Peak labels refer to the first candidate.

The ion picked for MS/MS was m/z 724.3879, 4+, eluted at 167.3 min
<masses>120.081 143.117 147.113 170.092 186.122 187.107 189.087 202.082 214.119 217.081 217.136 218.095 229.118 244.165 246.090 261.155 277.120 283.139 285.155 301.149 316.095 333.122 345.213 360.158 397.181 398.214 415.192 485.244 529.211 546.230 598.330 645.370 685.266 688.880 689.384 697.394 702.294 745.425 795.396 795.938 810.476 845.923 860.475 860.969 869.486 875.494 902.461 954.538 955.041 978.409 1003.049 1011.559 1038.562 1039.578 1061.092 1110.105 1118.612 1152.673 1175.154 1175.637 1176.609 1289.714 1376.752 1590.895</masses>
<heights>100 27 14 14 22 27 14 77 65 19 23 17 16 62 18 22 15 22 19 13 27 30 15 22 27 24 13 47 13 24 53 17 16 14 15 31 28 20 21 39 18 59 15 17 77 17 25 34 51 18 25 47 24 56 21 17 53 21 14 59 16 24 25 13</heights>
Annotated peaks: {"120.081": "immonium F", "147.113": "y1", "186.122": "a2", "202.082": "int SN", "214.119": "b2", "218.095": "int NM-CO", "229.118": "int LD", "246.090": "int NM", "261.155": "y2", "283.139": "b3-H2O", "285.155": "int NGL", "301.149": "b3", "333.122": "int SNM", "360.158": "int MLD", "397.181": "b4-H2O", "398.214": "y3", "415.192": "b4", "485.244": "y4", "529.211": "b5-NH3", "546.230": "b5", "598.330": "y5", "645.370": "y11++", "688.880": "y12++", "689.384": "y12++ M+1", "697.394": "y6", "745.425": "y13++", "795.938": "y14++", "810.476": "y7", "860.475": "y15-H2O++", "860.969": "y15-NH3++", "869.486": "y15++", "954.538": "y17++", "955.041": "y17++ M+1", "1003.049": "y18-NH3++", "1011.559": "y18++", "1039.578": "y9", "1061.092": "y19++", "1110.105": "y20-NH3++", "1118.612": "y20++", "1152.673": "y10", "1175.154": "y21++", "1289.714": "y11", "1376.752": "y12", "1590.895": "y14"}
Candidates, best first:
1. [Carbamyl]-GISNMLDVNGLFTLSHITQLVLSHNK	75%
2. other	25%
Precursor neutral mass: 2893.522 Da

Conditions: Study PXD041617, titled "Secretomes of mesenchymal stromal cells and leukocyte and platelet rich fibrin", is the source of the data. The sample comes from Homo sapiens. Recorded for this sample: material: L-PRF conditioned medium; extract: conditioned medium, 3 kDa ultrafiltration. The peptides result from digestion with trypsin. The fragmentation method was HCD, and the measurements were made on LTQ Orbitrap Elite.